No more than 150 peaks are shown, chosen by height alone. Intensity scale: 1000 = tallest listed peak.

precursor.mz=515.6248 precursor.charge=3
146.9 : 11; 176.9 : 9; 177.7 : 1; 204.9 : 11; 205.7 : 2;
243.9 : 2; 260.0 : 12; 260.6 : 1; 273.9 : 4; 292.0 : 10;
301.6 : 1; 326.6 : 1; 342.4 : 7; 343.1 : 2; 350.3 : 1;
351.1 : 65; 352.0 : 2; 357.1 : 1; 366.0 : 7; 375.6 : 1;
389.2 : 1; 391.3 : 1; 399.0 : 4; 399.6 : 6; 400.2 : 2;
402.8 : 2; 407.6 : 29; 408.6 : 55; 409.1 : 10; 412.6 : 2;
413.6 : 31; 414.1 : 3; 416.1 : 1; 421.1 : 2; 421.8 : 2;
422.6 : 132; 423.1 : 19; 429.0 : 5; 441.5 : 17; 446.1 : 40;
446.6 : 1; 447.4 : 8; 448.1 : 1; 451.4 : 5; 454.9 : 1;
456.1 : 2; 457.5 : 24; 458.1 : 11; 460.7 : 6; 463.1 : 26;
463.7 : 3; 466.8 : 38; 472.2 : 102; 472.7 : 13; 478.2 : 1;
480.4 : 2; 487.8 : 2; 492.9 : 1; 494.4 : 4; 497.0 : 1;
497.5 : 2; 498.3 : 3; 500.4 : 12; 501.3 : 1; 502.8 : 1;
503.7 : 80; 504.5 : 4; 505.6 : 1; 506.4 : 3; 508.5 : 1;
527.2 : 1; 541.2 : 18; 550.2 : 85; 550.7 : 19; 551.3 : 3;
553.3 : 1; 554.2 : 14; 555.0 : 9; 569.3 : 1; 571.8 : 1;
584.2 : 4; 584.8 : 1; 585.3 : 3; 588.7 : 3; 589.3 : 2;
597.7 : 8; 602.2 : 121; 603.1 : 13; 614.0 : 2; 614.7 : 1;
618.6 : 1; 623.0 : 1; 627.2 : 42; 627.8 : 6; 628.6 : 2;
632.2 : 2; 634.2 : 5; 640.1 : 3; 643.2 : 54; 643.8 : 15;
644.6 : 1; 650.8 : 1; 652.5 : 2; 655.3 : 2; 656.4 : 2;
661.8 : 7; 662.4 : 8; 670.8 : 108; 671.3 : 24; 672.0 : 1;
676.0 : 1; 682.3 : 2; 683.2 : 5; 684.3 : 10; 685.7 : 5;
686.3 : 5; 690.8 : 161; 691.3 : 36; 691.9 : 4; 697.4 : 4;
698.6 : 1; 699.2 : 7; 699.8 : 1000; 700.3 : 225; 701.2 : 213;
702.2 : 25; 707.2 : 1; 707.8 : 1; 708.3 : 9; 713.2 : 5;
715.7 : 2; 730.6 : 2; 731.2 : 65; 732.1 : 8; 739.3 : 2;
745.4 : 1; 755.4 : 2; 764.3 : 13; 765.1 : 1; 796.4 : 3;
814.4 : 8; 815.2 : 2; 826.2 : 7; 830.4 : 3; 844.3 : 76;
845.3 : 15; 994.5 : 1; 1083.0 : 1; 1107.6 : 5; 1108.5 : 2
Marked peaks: no assignments
Potential peptides: not identified

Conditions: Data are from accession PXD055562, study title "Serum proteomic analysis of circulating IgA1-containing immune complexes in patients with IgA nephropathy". In terms of species, the sample is from Homo sapiens. Protein cleavage by trypsin. MS used: LTQ Orbitrap Velos. Fragments were measured at unit resolution, so match them within 0.5 m/z.